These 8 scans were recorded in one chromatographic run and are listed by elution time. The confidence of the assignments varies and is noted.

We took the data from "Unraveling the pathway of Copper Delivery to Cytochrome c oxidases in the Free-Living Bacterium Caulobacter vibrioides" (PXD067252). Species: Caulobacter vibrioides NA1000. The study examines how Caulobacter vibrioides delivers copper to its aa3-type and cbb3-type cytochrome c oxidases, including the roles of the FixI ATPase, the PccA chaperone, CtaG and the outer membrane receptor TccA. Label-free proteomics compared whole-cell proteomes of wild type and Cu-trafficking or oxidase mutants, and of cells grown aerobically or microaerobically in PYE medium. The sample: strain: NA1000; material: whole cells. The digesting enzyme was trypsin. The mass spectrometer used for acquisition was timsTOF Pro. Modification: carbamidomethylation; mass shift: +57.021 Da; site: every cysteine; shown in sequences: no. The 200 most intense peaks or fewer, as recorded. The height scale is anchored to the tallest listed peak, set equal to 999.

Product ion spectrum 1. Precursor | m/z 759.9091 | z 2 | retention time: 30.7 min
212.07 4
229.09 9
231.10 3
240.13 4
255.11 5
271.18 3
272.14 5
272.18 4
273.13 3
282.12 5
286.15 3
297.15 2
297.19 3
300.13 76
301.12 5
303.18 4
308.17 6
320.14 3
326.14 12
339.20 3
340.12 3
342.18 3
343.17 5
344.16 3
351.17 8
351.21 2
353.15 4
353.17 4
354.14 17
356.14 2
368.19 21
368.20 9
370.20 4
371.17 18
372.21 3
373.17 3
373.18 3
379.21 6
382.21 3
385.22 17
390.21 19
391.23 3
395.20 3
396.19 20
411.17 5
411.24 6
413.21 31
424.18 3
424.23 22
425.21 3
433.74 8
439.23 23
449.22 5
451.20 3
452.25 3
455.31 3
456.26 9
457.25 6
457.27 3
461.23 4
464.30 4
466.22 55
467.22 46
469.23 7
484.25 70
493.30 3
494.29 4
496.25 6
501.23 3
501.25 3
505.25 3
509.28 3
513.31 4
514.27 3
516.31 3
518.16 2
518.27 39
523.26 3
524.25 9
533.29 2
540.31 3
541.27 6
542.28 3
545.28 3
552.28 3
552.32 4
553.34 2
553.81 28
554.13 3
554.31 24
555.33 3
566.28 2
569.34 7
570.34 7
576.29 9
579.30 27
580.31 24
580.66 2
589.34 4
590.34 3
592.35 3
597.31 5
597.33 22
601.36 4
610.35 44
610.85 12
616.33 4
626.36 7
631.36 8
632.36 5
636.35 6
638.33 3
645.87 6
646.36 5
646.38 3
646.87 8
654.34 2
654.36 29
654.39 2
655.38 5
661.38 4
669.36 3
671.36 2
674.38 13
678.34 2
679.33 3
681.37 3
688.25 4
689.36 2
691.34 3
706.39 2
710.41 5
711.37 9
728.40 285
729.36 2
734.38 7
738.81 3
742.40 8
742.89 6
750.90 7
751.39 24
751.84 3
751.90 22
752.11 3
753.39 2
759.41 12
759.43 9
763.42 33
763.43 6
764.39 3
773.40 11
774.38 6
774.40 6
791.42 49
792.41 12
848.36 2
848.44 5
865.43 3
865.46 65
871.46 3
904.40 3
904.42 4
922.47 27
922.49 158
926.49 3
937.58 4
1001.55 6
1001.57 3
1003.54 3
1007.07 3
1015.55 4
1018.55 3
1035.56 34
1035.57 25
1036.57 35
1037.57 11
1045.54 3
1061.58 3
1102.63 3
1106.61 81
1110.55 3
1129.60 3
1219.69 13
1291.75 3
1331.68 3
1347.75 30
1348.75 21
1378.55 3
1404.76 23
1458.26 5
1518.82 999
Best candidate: NGGAIAIGHPIGASGAR (confidence 0.85) / NGGAIALGHPLGASGAR (confidence 0.10)
The I/L forms fit the peaks equally well.
Explained intensity: 74%; Order not shown by the fragments: G12-A13, G15-R17
Peak assignments (best match): y3 (303.18); y4 (390.21); y6 (518.27); y7 (631.36); y8 (728.40); y9 (865.46); y10 (922.49); y11 (1035.57); y12 (1106.61); y12^2 (553.81); y13 (1219.69); y13^2 (610.35); y14^2 (645.87); y15 (1347.75); y15^2 (674.38); y16 (1404.76); b3 (229.09); b4 (300.13); b5 (413.21); b6 (484.25); b7 (597.33); b8 (654.36); b9 (791.42); b11 (1001.55); b13 (1129.60); y3-NH3 (286.15); y4-NH3 (373.18); y6-NH3 (501.25); y8-H2O (710.41); y8-NH3 (711.37); y9-NH3 (848.44); y9-H2O^2 (424.23); y11-NH3 (1018.55); y11-H2O^2 (509.28); b3-NH3 (212.07); b4-H2O (282.12); b5-H2O (395.20); b5-NH3 (396.19); b8-H2O (636.35); b9-H2O (773.40); b9-NH3 (774.38); b10-NH3 (871.46); a4 (272.14); a5 (385.22); a6 (456.26); a7 (569.34); a9 (763.42); precursor-H2O^2 (750.90); precursor-NH3^2 (751.39); precursor (1518.82); internal IGH (308.17); internal PIGA (339.20); internal AIGH (379.21); y12^2 13C (554.31); y13^2 13C (610.85); y7 13C (632.36); b9-H2O 13C (774.40); y15 13C (1348.75)

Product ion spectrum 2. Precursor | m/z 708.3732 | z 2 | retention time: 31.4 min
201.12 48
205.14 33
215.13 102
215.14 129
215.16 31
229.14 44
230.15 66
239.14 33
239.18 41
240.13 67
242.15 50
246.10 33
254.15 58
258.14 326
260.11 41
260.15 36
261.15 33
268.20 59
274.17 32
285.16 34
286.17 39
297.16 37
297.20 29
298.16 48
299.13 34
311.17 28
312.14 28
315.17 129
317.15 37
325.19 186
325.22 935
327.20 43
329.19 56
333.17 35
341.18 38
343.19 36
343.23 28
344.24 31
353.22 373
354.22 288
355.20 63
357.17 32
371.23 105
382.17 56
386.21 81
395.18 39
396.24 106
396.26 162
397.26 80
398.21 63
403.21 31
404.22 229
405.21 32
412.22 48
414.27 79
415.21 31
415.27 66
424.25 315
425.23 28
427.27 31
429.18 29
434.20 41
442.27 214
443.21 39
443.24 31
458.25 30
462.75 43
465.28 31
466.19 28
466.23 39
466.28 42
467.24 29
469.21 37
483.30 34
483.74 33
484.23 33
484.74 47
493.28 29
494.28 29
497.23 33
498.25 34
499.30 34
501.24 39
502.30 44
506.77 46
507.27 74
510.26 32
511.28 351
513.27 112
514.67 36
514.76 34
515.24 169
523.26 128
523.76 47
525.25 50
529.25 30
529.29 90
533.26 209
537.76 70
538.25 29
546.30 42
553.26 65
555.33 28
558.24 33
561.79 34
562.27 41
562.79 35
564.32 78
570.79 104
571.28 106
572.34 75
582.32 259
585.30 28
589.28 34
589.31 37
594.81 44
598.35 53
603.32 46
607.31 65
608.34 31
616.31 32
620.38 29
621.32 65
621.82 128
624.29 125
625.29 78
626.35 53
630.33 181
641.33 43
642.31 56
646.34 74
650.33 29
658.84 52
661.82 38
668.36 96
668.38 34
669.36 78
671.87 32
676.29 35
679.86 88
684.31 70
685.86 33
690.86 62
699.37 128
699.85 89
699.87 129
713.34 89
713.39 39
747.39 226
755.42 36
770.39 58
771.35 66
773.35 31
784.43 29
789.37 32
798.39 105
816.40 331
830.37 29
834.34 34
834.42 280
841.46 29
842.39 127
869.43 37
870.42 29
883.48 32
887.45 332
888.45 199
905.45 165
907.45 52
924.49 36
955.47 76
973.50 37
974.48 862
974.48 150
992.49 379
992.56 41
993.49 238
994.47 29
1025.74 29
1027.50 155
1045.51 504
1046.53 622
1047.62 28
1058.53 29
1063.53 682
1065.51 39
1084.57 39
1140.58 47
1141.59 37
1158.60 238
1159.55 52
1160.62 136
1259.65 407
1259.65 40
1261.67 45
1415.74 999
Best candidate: GVTLAS[Dehydrated]ASTLEAEGK (confidence 0.60) / GVTLASAS[Dehydrated]TLEAEGK (confidence 0.25)
The site of the modification is ambiguous.
Protein match: Large ribosomal subunit protein uL18 (rplR, B8H4F0)
Peak assignments (best match): y3 (333.17); y4 (404.22); y5 (533.26); y6 (646.34); y7 (747.39); y8 (834.42); y9 (905.45); y10 (974.48); y11 (1045.51); y11^2 (523.26); y12 (1158.60); y13 (1259.65); y13^2 (630.33); y14^2 (679.86); b3 (258.14); b4 (371.23); b5 (442.27); b6 (511.28); b7 (582.32); b9 (770.39); b10 (883.48); y3-H2O (315.17); y4-H2O (386.21); y5-H2O (515.24); y8-H2O (816.40); y9-H2O (887.45); y11-H2O (1027.50); y12-H2O (1140.58); y12-H2O^2 (570.79); y12-NH3^2 (571.28); y13-H2O^2 (621.32); y13-NH3^2 (621.82); b3-H2O (240.13); b4-H2O (353.22); b5-H2O (424.25); b6-H2O (493.28); b7-H2O (564.32); a3 (230.15); a4 (343.23); a5 (414.27); precursor-H2O^2 (699.37); precursor-NH3^2 (699.85); precursor (1415.74); internal VT (201.12); internal TL (215.14); internal LAS[Dehydrated] (254.15); internal TLA (286.17); internal AS[Dehydrated]AS (299.13); internal LAS[Dehydrated]A (325.19); internal TLAS[Dehydrated] (355.20); internal TLEA (415.21); internal LEAE (443.21); y11^2 13C (523.76); precursor-H2O^2 13C (699.87); y9-H2O 13C (888.45); y12-H2O 13C (1141.59)

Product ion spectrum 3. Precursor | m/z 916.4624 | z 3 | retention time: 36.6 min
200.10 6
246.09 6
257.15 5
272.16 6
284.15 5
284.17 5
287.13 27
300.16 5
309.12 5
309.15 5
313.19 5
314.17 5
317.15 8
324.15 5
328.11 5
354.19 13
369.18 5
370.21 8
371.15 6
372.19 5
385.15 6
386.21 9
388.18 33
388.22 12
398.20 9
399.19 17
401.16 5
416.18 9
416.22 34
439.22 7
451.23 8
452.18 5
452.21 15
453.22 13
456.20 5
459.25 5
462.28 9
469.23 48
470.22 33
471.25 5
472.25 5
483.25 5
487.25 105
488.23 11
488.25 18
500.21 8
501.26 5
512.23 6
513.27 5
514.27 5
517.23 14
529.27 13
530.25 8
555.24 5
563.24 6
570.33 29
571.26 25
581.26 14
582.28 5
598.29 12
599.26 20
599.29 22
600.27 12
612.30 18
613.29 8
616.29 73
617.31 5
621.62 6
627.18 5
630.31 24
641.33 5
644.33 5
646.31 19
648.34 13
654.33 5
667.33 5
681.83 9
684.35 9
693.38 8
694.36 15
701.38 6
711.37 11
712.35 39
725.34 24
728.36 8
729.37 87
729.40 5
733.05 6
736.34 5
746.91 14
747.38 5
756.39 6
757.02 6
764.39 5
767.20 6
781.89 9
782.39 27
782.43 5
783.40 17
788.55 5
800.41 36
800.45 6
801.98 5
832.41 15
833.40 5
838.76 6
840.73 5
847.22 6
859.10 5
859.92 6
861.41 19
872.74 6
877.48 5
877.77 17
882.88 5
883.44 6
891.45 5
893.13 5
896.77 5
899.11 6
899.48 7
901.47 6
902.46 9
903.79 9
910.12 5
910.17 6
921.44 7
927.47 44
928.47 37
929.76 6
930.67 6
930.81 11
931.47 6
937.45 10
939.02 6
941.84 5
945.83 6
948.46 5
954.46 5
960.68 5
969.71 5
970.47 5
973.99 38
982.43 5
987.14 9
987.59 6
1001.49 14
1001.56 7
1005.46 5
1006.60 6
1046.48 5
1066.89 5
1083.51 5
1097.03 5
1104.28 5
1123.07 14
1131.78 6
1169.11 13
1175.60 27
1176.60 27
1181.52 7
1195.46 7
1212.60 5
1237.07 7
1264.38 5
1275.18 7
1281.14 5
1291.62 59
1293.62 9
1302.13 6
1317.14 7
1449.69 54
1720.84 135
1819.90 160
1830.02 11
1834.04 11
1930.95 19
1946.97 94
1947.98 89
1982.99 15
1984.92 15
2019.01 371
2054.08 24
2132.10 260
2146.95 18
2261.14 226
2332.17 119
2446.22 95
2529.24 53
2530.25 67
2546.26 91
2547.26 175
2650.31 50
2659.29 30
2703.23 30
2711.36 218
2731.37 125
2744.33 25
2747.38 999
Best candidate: VTTNAEIAQVGTISAN[Deamidated]GDKEVGEMIAK (confidence 0.85)
Explained intensity: 64%; Protein match: Chaperonin GroEL (groEL, B8H163); Order not shown by the fragments: N16-V21, G22-E23, M24-K27
Peak assignments: y4 (462.28); y6 (648.34); y12 (1291.62); y12^2 (646.31); y13^2 (681.83); y14 (1449.69); y14^2 (725.34); y15^2 (781.89); y16^2 (832.41); y17 (1720.84); y18 (1819.90); y20 (2019.01); y21 (2132.10); y22 (2261.14); y23 (2332.17); y24 (2446.22); y25 (2547.26); y26^3 (883.44); b4 (416.22); b5 (487.25); b6 (616.29); b7 (729.37); b8 (800.41); y7-H2O (729.40); y19-NH3 (1930.95); y20-NH3^2 (1001.49); y25-H2O (2529.24); b3-H2O (284.17); b4-H2O (398.20); b4-NH3 (399.19); b6-H2O (598.29); b6-NH3 (599.26); b7-H2O (711.37); b7-NH3 (712.35); b19-H2O^2 (927.47); b20-H2O (1982.99); a4 (388.22); a5 (459.25); a7 (701.38); precursor (2747.38); internal AQ (200.10); internal GTI (272.16); internal TNA (287.13); internal IAQ (313.19); internal AEI (314.17); internal QVGT (386.21); internal TTNA (388.18); internal TNAE (416.18); b6-NH3 13C (600.27); y25-H2O 13C (2530.25)

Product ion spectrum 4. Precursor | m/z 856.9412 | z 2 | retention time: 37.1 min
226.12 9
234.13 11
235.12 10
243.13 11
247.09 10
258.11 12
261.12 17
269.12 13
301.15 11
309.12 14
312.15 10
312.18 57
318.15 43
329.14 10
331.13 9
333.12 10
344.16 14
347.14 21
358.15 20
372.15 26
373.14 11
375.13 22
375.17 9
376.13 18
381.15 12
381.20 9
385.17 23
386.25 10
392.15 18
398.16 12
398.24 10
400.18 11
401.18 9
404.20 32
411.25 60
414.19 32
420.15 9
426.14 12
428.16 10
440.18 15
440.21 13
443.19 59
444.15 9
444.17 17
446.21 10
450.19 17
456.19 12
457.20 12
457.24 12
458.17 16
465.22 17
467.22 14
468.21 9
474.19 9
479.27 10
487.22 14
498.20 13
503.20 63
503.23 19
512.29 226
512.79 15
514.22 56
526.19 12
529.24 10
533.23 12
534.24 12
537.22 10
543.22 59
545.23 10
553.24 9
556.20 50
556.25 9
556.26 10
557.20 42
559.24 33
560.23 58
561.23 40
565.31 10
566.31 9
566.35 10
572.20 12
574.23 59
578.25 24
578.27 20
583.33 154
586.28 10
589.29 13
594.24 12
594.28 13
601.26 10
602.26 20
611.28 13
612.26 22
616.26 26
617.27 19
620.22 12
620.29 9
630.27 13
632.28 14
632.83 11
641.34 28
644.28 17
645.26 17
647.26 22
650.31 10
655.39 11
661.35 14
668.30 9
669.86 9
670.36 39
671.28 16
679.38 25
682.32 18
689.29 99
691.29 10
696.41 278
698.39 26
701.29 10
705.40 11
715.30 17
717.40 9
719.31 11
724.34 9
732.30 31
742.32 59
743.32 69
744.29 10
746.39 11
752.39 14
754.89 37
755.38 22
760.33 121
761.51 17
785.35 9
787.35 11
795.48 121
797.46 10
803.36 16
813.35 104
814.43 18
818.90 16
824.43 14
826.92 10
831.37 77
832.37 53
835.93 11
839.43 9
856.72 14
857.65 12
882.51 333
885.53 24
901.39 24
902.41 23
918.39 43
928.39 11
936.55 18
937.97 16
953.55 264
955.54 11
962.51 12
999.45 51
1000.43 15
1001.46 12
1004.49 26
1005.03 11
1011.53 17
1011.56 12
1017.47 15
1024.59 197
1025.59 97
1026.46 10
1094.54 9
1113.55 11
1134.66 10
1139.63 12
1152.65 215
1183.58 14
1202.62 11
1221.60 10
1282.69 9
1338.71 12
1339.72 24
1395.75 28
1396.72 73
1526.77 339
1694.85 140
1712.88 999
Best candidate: SVMGGEQAASVLATVHR (confidence 0.99)
Explained intensity: 63%; Protein match: Methylcrotonyl-CoA carboxylase carboxyl transferase subunit (CCNA_02252, A0A0H3CBL1); Order not shown by the fragments: S1-V2, H16-R17
Peak assignments: y2 (312.18); y3 (411.25); y4 (512.29); y5 (583.33); y6 (696.41); y7 (795.48); y8 (882.51); y9 (953.55); y10 (1024.59); y11 (1152.65); y12^2 (641.34); y13 (1338.71); y13^2 (669.86); y14 (1395.75); y15 (1526.77); b3 (318.15); b4 (375.17); b7 (689.29); b8 (760.33); b9 (831.37); b10 (918.39); b11 (1017.47); y5-H2O (565.31); y6-NH3 (679.38); y12-NH3^2 (632.83); y13-NH3^2 (661.35); y15-H2O^2 (754.89); b5-H2O (414.19); b6-H2O (543.22); b7-H2O (671.28); b8-H2O (742.32); b9-H2O (813.35); b11-H2O (999.45); b11-NH3 (1000.43); b13-H2O (1183.58); a9 (803.36); precursor (1712.88); internal EQ (258.11); internal EQA (329.14); internal GGEQ (372.15); internal MGGE (375.13); internal EQAA (400.18); b9 13C (832.37); y10 13C (1025.59)

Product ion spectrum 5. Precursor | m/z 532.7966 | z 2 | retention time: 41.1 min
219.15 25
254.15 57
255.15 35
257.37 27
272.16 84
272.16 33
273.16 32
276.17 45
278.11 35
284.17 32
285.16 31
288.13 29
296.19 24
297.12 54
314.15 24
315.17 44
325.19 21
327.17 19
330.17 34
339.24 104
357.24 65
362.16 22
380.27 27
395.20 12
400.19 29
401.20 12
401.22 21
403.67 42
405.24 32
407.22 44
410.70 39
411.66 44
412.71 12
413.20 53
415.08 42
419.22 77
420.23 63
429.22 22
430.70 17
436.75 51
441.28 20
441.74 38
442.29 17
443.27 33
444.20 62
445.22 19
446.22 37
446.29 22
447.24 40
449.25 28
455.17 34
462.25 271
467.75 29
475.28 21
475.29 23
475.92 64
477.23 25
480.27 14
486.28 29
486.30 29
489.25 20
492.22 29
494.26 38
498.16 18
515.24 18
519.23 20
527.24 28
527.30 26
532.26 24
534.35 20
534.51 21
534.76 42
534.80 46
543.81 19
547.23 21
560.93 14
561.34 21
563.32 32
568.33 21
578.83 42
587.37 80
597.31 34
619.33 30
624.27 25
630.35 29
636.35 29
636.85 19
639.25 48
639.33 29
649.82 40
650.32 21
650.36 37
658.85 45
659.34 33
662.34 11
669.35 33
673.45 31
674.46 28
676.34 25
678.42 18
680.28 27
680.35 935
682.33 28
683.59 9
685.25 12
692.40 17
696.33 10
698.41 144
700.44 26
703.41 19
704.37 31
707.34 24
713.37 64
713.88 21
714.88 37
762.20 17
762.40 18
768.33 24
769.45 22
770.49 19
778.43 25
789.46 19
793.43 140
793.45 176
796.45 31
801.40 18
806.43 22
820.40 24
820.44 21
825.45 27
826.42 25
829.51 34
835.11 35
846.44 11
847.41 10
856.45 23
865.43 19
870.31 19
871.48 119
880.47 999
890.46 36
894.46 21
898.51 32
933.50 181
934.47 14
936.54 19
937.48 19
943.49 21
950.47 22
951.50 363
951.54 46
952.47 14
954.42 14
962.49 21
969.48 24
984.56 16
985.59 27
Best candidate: IASIFAWTR (confidence 0.99)
Explained intensity: 42%; Protein match: Isocitrate dehydrogenase [NADP] (CCNA_02607, A0A0H3C9I5); Order not shown by the fragments: F5-A6
Peak assignments: y2 (276.17); y3 (462.25); y5 (680.35); y6 (793.43); y7 (880.47); y8 (951.50); b3 (272.16); b8 (890.46); y3-NH3 (445.22); y5-H2O (662.34); y8-H2O (933.50); y8-NH3 (934.47); y8-NH3^2 (467.75); b3-H2O (254.15); internal WT (288.13)

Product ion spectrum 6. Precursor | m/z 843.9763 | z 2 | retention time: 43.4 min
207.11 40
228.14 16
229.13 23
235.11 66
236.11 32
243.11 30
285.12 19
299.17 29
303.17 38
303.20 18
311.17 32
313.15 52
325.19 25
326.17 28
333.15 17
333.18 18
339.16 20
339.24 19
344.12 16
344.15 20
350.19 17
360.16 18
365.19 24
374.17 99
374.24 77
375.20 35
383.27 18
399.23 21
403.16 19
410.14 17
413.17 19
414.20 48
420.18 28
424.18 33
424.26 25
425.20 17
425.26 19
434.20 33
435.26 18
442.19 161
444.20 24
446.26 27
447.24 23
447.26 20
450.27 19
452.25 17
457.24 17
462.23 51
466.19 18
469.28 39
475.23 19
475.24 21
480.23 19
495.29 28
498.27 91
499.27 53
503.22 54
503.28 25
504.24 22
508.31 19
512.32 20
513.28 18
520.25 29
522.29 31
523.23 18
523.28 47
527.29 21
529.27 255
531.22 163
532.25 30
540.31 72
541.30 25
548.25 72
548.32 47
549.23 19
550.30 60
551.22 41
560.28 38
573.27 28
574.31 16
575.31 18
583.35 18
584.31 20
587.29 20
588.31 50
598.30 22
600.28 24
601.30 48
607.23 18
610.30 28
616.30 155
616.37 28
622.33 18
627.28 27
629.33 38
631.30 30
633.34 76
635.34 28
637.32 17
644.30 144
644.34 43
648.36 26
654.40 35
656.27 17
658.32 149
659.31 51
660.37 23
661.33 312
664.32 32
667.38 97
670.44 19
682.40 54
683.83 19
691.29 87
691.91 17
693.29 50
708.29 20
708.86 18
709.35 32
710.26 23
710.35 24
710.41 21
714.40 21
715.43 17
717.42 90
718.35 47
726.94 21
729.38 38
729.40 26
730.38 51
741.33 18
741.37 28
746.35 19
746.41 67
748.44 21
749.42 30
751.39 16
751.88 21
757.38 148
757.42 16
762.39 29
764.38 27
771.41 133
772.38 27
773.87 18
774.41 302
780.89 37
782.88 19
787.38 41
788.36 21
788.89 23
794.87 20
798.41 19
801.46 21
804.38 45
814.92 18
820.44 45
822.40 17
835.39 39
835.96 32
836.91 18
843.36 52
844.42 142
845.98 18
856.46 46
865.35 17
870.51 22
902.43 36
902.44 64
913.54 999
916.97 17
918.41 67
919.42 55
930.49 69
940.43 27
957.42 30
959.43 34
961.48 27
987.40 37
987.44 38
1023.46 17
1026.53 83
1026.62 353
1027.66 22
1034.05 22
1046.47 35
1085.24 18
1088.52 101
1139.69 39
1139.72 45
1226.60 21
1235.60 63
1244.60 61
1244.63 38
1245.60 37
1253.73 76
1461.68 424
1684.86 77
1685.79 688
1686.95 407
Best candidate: YAAQNLIPVTLELGGK (confidence 0.99)
Explained intensity: 32%; Protein match: Aldehyde dehydrogenase (CCNA_03695, A0A0H3CCV8); Order not shown by the fragments: Y1-A2, A3-Q4, P8-V9, L13-K16
Peak assignments: y4 (374.24); y5 (503.28); y6 (616.37); y7 (717.42); y9 (913.54); y10 (1026.62); y11 (1139.69); y12 (1253.73); b2 (235.11); b4 (434.20); b5 (548.25); b6 (661.33); b7 (774.41); y13-H2O^2 (682.40); b5-NH3 (531.22); b6-NH3 (644.30); b7-NH3 (757.38); a2 (207.11); a5 (520.25); a7 (746.41); precursor (1686.95); internal LGG (228.14); internal QNLI (469.28)

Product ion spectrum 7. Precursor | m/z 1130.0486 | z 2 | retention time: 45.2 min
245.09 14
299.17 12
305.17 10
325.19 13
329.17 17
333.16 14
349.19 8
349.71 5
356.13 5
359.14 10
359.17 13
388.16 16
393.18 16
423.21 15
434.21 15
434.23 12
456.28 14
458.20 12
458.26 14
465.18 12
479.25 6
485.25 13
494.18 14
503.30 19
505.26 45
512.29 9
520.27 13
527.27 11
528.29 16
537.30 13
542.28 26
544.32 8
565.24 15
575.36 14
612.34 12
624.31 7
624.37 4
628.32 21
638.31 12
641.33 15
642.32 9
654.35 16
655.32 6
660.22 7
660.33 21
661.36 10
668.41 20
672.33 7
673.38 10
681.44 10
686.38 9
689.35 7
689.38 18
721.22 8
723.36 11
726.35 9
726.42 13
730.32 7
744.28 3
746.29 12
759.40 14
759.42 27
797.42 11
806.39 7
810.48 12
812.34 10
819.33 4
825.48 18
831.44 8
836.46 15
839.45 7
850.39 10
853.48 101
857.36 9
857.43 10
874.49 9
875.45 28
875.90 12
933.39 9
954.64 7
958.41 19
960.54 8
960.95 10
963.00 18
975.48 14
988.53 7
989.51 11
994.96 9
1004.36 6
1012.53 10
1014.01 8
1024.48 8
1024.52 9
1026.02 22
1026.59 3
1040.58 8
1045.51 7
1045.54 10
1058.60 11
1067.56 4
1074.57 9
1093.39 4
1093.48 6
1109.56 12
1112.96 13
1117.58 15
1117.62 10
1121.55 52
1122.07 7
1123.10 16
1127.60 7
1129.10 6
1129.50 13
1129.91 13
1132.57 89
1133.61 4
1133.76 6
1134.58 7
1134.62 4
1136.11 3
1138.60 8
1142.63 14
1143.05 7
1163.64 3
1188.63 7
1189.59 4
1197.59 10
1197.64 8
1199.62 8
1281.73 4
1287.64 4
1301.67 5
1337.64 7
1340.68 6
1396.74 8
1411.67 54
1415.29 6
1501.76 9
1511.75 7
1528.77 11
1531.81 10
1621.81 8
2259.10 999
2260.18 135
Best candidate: LGGEEGGEQTLAQ[Deamidated]LDAAIAEASK (confidence 0.70)
Peak assignments: y4 (434.23); y5 (505.26); y7 (689.38); y9 (875.45); y10 (988.53); y11 (1117.58); y12 (1188.63); b9 (857.36); b10 (958.41); y9-H2O (857.43); precursor-NH3^2 (1121.55); precursor (2259.10)

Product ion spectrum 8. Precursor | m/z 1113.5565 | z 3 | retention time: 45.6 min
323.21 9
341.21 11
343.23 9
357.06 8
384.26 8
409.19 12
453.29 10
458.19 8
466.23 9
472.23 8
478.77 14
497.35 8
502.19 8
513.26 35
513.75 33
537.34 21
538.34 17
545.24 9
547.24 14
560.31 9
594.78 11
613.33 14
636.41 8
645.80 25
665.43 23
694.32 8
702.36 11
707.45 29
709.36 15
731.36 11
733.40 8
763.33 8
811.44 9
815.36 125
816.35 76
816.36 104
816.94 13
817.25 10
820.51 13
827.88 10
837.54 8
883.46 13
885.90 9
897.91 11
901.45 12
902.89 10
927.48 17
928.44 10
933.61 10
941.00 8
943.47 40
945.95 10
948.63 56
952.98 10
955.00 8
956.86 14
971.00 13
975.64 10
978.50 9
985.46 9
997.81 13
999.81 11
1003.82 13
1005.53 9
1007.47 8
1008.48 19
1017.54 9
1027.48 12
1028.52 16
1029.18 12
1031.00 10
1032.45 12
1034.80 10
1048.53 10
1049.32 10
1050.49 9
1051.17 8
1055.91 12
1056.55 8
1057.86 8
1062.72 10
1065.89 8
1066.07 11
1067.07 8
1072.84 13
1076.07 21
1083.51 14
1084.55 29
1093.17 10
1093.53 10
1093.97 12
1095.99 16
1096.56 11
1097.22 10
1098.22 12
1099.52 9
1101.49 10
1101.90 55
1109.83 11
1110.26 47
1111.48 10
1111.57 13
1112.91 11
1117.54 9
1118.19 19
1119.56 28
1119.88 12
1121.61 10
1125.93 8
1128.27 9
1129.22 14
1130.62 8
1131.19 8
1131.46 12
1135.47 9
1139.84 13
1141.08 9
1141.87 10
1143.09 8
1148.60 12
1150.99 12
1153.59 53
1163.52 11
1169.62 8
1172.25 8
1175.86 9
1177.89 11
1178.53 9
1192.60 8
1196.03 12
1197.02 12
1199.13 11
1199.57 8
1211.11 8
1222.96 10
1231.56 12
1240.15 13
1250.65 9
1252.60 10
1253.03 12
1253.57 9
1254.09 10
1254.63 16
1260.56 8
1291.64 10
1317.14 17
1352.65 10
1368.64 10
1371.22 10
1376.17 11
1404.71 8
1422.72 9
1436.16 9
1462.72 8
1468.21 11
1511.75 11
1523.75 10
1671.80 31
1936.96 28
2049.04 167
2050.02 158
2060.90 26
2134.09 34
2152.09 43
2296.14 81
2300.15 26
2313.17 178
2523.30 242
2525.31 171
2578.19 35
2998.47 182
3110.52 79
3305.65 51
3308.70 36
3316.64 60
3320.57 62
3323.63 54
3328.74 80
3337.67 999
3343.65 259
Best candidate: KLNIPVVAILDTN[Deamidated]CDPDGITYPIPGNDDAAR (confidence 0.75)
Peak assignments: y5 (547.24); y8 (815.36); y9 (928.44); y10^2 (513.26); y11^2 (594.78); y16 (1671.80); y22^2 (1196.03); b6 (665.43); b9 (948.63); b18 (1936.96); b20^2 (1076.07); b28^2 (1511.75); y10-NH3 (1008.48); y16-NH3^2 (827.88); b20-NH3 (2134.09); b21-H2O (2296.14); b21-H2O^2 (1148.60); y8 13C (816.36)